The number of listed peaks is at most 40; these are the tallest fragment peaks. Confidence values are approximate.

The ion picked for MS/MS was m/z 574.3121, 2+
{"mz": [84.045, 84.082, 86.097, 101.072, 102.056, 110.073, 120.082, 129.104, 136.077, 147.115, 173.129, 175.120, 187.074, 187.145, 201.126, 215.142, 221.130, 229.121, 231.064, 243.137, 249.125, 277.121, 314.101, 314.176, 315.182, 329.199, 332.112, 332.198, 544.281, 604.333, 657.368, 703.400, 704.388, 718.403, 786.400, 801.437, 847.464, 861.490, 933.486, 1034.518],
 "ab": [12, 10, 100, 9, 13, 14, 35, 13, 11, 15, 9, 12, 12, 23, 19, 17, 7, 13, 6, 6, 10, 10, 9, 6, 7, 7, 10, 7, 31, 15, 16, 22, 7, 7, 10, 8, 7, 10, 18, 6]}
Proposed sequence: ITFELPDNAK
Confidence in the match: leaning
Alternatives: LTFELPDNAK (doubtful)
The sequence fits with Ile and with Leu.
Observed mass: 1146.610 Da
Peak annotations (best match):
ion	m/z
E-H2O immonium	84.045
K-NH3 immonium	84.082
L/I immonium	86.097
E immonium	102.056
F immonium	120.082
y(1)-H2O	129.104
y(1)	147.115
a(2)	187.145
y(2)-NH3	201.126
b(2)	215.142
TF-CO internal	221.130
EL internal	243.137
TF internal	249.125
FE internal	277.121
y(3)	332.198
y(5)	544.281
b(5)	604.333
y(6)	657.368
y(7)	786.400
y(8)	933.486
y(9)	1034.518

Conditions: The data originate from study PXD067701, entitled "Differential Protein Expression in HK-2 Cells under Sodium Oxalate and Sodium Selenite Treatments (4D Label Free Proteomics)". Sample: Homo sapiens. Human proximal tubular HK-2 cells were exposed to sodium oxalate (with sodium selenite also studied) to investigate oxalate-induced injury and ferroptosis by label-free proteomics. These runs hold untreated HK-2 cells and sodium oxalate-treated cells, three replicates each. Sample details: strain: HK-2; material: cells; treatment: sodium oxalate. The protein sample was treated with trypsin for digestion. The spectra come from Q Exactive, and fragmentation was by HCD.